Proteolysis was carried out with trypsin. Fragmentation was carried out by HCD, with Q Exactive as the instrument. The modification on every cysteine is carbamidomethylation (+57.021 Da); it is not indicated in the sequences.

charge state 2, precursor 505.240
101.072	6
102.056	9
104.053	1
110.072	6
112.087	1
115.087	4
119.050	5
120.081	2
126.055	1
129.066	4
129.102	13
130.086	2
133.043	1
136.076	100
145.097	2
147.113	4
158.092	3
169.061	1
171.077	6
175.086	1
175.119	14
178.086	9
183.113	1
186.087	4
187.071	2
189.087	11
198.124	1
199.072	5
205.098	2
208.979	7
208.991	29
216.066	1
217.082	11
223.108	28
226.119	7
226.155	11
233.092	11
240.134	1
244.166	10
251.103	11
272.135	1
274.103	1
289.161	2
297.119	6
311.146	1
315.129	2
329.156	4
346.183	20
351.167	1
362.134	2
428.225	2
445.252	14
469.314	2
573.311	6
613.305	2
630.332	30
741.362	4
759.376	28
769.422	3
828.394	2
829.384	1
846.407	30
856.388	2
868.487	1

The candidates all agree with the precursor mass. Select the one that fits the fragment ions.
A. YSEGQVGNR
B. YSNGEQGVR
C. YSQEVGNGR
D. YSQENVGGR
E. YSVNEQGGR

The answer is A. b and y ions with a match: 9 for A, 4 for B, 5 for C, 5 for D and 5 for E.

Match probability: 0.99
Peak identities: 175.119 y1; 289.161 y2; 346.183 y3; 445.252 y4; 573.311 y5; 630.332 y6; 759.376 y7; 846.407 y8; 251.103 b2; 158.092 y1-NH3; 272.135 y2-NH3; 329.156 y3-NH3; 428.225 y4-NH3; 613.305 y6-NH3; 741.362 y7-H2O; 828.394 y8-H2O; 829.384 y8-NH3; 233.092 b2-H2O; 362.134 b3-H2O; 223.108 a2; 169.061 internal EG-H2O; 186.087 internal GQ; 187.071 internal EG; 189.087 internal SE-CO; 199.072 internal SE-H2O; 217.082 internal SE; 274.103 internal SEG; 297.119 internal EGQ-H2O; 315.129 internal EGQ; 101.072 imm(Q); 102.056 imm(E); 112.087 imm(R-NH3); 136.076 imm(Y)